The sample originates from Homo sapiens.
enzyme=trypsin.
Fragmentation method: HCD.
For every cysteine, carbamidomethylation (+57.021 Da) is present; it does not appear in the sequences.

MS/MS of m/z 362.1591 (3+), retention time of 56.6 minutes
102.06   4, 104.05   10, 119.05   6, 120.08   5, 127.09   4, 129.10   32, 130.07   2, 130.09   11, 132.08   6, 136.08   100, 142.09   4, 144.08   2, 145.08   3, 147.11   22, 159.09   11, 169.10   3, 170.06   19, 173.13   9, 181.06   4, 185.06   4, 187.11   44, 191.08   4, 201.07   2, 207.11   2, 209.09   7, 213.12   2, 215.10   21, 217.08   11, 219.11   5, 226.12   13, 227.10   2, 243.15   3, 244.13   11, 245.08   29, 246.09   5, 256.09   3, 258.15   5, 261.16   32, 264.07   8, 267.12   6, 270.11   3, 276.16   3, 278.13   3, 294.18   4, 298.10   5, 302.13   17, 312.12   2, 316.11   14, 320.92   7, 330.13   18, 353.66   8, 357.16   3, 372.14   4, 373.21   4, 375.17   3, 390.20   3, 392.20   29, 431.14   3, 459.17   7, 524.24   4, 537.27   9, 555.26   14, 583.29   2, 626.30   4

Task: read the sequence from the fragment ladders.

At charge 3+, a precursor m/z of 362.1591 gives a neutral mass of 1083.455 Da.

y ladder (C-terminus first), start = water + proton (19.018):
y1 147.11: +128.09 = K
y2 261.16: +114.05 = N
y3 392.20: +131.04 = M
y4 555.26: +163.06 = Y
y5 626.30: +71.04 = A
MH+ minus the last y ion: 458.16 = an unread stretch

b ions in order from the N-terminus, measured from a proton (1.007):
b2 215.10: +214.09 = a gap that may be D + V (this step gives no order)
b3 330.13: +115.03 = D
b4 459.17: +129.04 = E

The steps fix [214.09 Da]DEAYMNK, where a mass stands for residues that they leave open.

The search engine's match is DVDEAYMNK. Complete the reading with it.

Gap 214.09 -> DV (214.095)
The peptide's calculated mass is 1083.454 Da.

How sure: 0.99
Peak labels: {"136.08": "imm Y", "187.11": "a2", "261.16": "y2", "129.10": "y1-H2O", "392.20": "y3", "245.08": "DE internal", "147.11": "y1", "215.10": "b2", "330.13": "b3", "555.26": "y4", "316.11": "DEA internal", "244.13": "y2-NH3", "130.09": "y1-NH3", "217.08": "DE-CO internal", "104.05": "imm M", "459.17": "b4", "246.09": "MN internal", "298.10": "DEA-H2O internal", "626.30": "y5", "102.06": "imm E", "243.15": "y2-H2O", "375.17": "y3-NH3", "278.13": "y4²⁺", "312.12": "b3-H2O"}